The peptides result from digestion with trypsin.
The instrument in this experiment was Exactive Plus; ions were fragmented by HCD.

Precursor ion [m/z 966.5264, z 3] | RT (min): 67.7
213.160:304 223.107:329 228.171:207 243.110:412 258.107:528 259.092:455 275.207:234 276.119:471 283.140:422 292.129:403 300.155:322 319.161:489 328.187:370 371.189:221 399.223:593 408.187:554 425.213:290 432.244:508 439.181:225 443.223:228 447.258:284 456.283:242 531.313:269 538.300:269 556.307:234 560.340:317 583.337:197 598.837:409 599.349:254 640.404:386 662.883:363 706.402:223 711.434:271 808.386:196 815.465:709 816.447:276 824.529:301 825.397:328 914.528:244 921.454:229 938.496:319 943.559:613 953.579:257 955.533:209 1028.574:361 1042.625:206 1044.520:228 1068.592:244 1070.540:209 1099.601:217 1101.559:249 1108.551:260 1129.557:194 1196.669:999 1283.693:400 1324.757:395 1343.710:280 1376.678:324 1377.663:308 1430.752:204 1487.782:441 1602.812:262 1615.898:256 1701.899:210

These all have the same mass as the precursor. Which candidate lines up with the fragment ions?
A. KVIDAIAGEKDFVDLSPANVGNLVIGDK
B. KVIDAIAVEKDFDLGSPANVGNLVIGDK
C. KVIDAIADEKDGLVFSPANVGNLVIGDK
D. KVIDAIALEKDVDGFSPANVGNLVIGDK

Choice D, KVIDAIALEKDVDGFSPANVGNLVIGDK. Totals of matched b and y ions: 15 for A, 16 for B, 16 for C and 20 for D.

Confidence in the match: confident
Peaks accounted for:
228.171  b2
283.140  int(PAN)
292.129  int(GFS)
300.155  int(IDA)
319.161  y3
328.187  int(VID)
371.189  int(DAIA)
399.223  y8-H2O^2
432.244  y4
456.283  b4
531.313  y5
598.837  b11^2
640.404  b6
711.434  b7
815.465  y8
824.529  b8
914.528  y9
953.579  b9
1028.574  y10
1099.601  y11
1196.669  b11
1283.693  y13
1430.752  y14
1487.782  y15
1602.812  y16
1701.899  b16